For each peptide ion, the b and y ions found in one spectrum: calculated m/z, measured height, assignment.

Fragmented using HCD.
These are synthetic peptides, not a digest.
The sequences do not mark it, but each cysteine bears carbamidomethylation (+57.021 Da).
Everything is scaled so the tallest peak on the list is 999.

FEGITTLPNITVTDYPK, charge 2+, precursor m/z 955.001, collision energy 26
-----
147.113; 2 = y1
244.166; 41 = y2
277.118; 93 = b2
334.140; 182 = b3
407.229; 29 = y3
447.224; 74 = b4
522.256; 13 = y4
548.271; 38 = b5
574.303; 17 = y10++
623.304; 53 = y5
630.845; 11 = y11++
649.319; 61 = b6
681.369; 9 = y12++
722.372; 20 = y6
731.893; 9 = y13++
762.403; 75 = b7
788.435; 3 = y14++
816.946; 8 = y15++
823.420; 57 = y7
936.504; 12 = y8
1050.547; 20 = y9
1086.583; 7 = b10
1147.599; 999 = y10
1260.683; 133 = y11
1361.731; 164 = y12
1462.779; 296 = y13
1502.774; 5 = b14
1575.863; 6 = y14
1632.884; 27 = y15
1665.837; 4 = b15
-----

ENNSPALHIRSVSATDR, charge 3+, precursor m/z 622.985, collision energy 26
-----
175.119; 60 = y1
244.093; 69 = b2
358.136; 27 = b3
445.168; 27 = b4
446.236; 40 = y8++
502.778; 60 = y9++
549.263; 41 = y5
566.797; 8 = b10++
571.307; 139 = y10++
610.313; 12 = b11++
627.849; 74 = y11++
648.331; 7 = y6
663.368; 66 = y12++
711.894; 999 = y13++
735.363; 14 = y7
755.410; 237 = y14++
812.432; 273 = y15++
846.919; 13 = b16++
869.453; 21 = y16++
-----

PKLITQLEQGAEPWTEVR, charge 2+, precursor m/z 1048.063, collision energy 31
-----
175.119; 202 = y1
226.155; 640 = b2
274.187; 285 = y2
339.239; 776 = b3
403.230; 83 = y3
452.323; 324 = b4
504.278; 123 = y4
553.371; 124 = b5
681.429; 227 = b6
690.357; 42 = y5
787.410; 999 = y6
794.513; 245 = b7
916.452; 184 = y7
923.556; 141 = b8
987.489; 127 = y8
999.536; 58 = y17++
1044.511; 530 = y9
1051.615; 127 = b9
1108.636; 37 = b10
1172.569; 396 = y10
1179.673; 71 = b11
1301.612; 556 = y11
1308.716; 179 = b12
1414.696; 455 = y12
1542.755; 231 = y13
1591.848; 15 = b14
1643.802; 581 = y14
1756.886; 200 = y15
1869.970; 126 = y16
1921.007; 9 = b17
-----

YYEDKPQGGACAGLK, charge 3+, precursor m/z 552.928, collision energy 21
-----
147.113; 6 = y1
317.218; 2 = y3
327.134; 167 = b2
338.676; 2 = y7++
367.187; 3 = y8++
388.255; 1 = y4
456.177; 17 = b3
462.709; 3 = b7++
479.742; 14 = y10++
491.219; 2 = b8++
519.730; 1 = b9++
543.790; 29 = y11++
548.286; 5 = y5
555.249; 1 = b10++
571.203; 4 = b4
601.303; 139 = y12++
619.323; 3 = y6
665.825; 999 = y13++
670.782; 2 = b12++
676.345; 5 = y7
733.366; 13 = y8
747.356; 286 = y14++
755.835; 2 = b14++
861.425; 1 = y9
958.477; 17 = y10
-----

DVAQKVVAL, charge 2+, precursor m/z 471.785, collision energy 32
-----
132.102; 999 = y1
203.139; 629 = y2
215.103; 558 = b2
286.140; 103 = b3
302.207; 28 = y3
329.218; 26 = y6++
414.198; 119 = b4
529.371; 222 = y5
542.293; 103 = b5
641.362; 447 = b6
657.429; 52 = y6
728.466; 412 = y7
740.430; 270 = b7
811.467; 135 = b8
-----

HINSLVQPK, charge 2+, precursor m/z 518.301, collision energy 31
-----
147.113; 92 = y1
244.166; 941 = y2
251.150; 649 = b2
283.158; 10 = b5++
332.692; 42 = b6++
365.193; 60 = b3
372.224; 121 = y3
452.225; 82 = b4
471.293; 67 = y4
565.309; 192 = b5
584.377; 42 = y5
664.378; 375 = b6
671.409; 116 = y6
785.452; 999 = y7
792.436; 386 = b7
898.536; 427 = y8
-----

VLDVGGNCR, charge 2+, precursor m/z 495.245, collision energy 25
-----
175.119; 6 = y1
213.160; 298 = b2
328.187; 354 = b3
331.656; 22 = y6++
335.150; 7 = y2
389.169; 16 = y7++
427.255; 44 = b4
445.711; 56 = y8++
449.193; 14 = y3
484.277; 16 = b5
506.214; 96 = y4
563.235; 636 = y5
662.304; 264 = y6
777.331; 999 = y7
890.415; 96 = y8
-----

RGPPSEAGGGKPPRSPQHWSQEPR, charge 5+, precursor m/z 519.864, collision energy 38
-----
156.095; 32 = b3++
175.119; 98 = y1
204.621; 20 = b4++
214.130; 586 = b2
248.137; 20 = b5++
272.172; 733 = y2
311.183; 374 = b3
312.659; 8 = b6++
348.177; 10 = b7++
401.214; 41 = y3
401.696; 8 = y6++
408.235; 22 = b4
470.225; 81 = y7++
495.267; 373 = b5
502.252; 9 = y12+++
529.273; 99 = y4
534.603; 112 = y13+++
577.301; 15 = y14+++
582.781; 14 = y9++
596.308; 251 = y15+++
598.643; 15 = b18+++
615.315; 47 = y16+++
616.305; 376 = y5
624.310; 608 = b6
634.322; 164 = y17+++
658.001; 101 = y18+++
689.680; 10 = b20+++
695.347; 65 = b7
701.016; 11 = y19+++
704.347; 41 = y11++
730.026; 12 = y20+++
732.367; 10 = b21+++
752.369; 10 = b8
752.874; 117 = y12++
801.400; 999 = y13++
802.384; 588 = y6
809.390; 10 = b9
828.932; 21 = b17++
865.448; 17 = y14++
866.411; 17 = b10
893.958; 17 = y15++
922.469; 24 = y16++
939.443; 45 = y7
950.980; 38 = y17++
986.498; 25 = y18++
1164.554; 22 = y9
1251.587; 20 = y10
-----

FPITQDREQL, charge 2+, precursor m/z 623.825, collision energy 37
-----
132.102; 16 = y1
245.128; 178 = b2
260.160; 15 = y2
358.213; 14 = b3
545.304; 114 = y4
550.291; 30 = y9++
660.331; 97 = y5
788.390; 182 = y6
889.437; 999 = y7
1002.521; 491 = y8
1099.574; 138 = y9
-----

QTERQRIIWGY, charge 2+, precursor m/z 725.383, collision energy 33
-----
182.081; 555 = y1
230.114; 216 = b2
239.103; 419 = y2
400.212; 698 = b6++
425.182; 615 = y3
456.754; 254 = b7++
513.296; 313 = b8++
515.257; 239 = b4
538.266; 69 = y4
546.309; 999 = y8++
606.336; 211 = b9++
610.830; 112 = y9++
634.847; 998 = b10++
661.354; 227 = y10++
799.417; 89 = b6
807.451; 229 = y6
935.510; 322 = y7
1025.585; 65 = b8
-----

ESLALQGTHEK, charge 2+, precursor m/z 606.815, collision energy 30
-----
147.113; 73 = y1
217.082; 210 = b2
276.155; 89 = y2
330.166; 279 = b3
350.175; 25 = y6++
401.203; 233 = b4
406.717; 139 = y7++
413.214; 169 = y3
442.235; 151 = y8++
498.777; 243 = y9++
514.262; 99 = y4
542.293; 110 = y10++
571.283; 747 = y5
642.346; 10 = b6
699.342; 661 = y6
812.426; 999 = y7
883.463; 882 = y8
937.474; 27 = b9
996.547; 188 = y9
1066.516; 28 = b10
1083.579; 27 = y10
-----

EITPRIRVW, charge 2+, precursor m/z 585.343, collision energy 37
-----
205.097; 455 = y1
243.134; 839 = b2
304.166; 126 = y2
344.182; 119 = b3
413.756; 465 = y6++
433.764; 981 = b7++
460.267; 204 = y3
464.280; 210 = y7++
483.298; 561 = b8++
520.822; 999 = y8++
573.351; 423 = y4
597.336; 125 = b5
826.505; 219 = y6
927.552; 116 = y7
-----

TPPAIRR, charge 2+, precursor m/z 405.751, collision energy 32
-----
175.119; 508 = y1
199.108; 148 = b2
306.701; 577 = y5++
355.227; 999 = y6++
515.341; 93 = y4
612.394; 787 = y5
-----

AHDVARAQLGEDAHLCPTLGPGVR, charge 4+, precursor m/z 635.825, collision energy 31
-----
175.119; 79 = y1
209.103; 999 = b2
212.103; 10 = b4++
324.130; 185 = b3
325.672; 17 = b6++
361.191; 12 = b7++
398.737; 216 = y8++
423.199; 44 = b4
425.220; 68 = b8++
428.262; 59 = y4
478.753; 123 = y9++
481.762; 65 = b9++
485.283; 225 = y5
491.239; 397 = b14+++
494.236; 12 = b5
528.934; 147 = b15+++
535.295; 30 = y10++
574.794; 70 = b11++
582.278; 373 = b16+++
598.367; 109 = y6
603.824; 77 = y11++
632.307; 726 = b12++
639.343; 404 = y12++
648.311; 42 = b18+++
667.826; 253 = b13++
696.856; 23 = y13++
699.415; 79 = y7
706.701; 97 = y20+++
736.355; 180 = b14++
737.364; 58 = b21+++
739.723; 153 = y21+++
756.371; 27 = b22+++
761.378; 17 = y14++
778.066; 945 = y22+++
789.888; 65 = y15++
792.898; 44 = b15++
796.468; 856 = y8
823.752; 18 = y23+++
846.430; 29 = y16++
849.433; 23 = b8
872.913; 27 = b16++
956.498; 320 = y9
1069.582; 123 = y10
1263.608; 22 = b12
1334.645; 45 = b13
-----